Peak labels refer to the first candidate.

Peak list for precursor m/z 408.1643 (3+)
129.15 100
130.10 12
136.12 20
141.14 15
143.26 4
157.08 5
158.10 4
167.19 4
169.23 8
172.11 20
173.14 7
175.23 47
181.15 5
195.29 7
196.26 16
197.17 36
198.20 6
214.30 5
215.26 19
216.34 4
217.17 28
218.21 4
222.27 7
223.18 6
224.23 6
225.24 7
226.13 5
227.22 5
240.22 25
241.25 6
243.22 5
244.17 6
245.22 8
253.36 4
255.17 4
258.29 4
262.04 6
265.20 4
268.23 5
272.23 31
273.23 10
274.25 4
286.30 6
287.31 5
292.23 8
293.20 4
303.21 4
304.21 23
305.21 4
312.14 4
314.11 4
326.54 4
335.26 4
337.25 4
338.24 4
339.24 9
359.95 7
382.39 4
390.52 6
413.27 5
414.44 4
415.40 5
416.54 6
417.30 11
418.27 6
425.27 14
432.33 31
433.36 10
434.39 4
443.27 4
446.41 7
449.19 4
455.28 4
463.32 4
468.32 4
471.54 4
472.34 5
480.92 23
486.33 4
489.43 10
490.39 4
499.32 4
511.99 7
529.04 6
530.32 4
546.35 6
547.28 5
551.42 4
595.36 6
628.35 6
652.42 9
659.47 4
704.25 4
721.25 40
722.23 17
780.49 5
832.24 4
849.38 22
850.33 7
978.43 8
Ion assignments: 129.15 (y1-18); 425.27 (b7-98^2); 432.33 (b4-98); 433.36 (b4-98 isotope); 443.27 (b3); 780.49 (y6); 849.38 (b7-98); 850.33 (b7-98 isotope); 978.43 (b8-98)
Proposed sequence: QS[+79.9663]FSKEC[+57.0215]EK
Reliability: 85%
Close rivals: QSFS[+79.9663]KEC[+57.0215]EK (confidence 10%)
Too few site-determining ions to place the modification firmly.
Modifications: phosphorylation on S2 and carbamidomethylation on C7; Calculated monoisotopic mass: 1221.4737 Da; Mass error: -2.2 ppm; Observed mass: 1221.471 Da

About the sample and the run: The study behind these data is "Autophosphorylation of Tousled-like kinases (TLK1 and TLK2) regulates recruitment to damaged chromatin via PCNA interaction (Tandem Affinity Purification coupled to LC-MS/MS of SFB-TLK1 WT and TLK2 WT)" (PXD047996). The sample comes from Homo sapiens. Recorded for this sample: strain: HEK293T; material: cell lysate, soluble fraction; genotype: overexpression of SFB-tagged TLK2 wild type; treatment: bait SFB-TLK2; time: 24 hours after transfection; medium: DMEM with 10% fetal bovine serum; extract: tandem affinity purification (streptavidin, S-protein). Instrument used: Orbitrap Fusion. The fragment scans are low resolution (about ±0.5 m/z).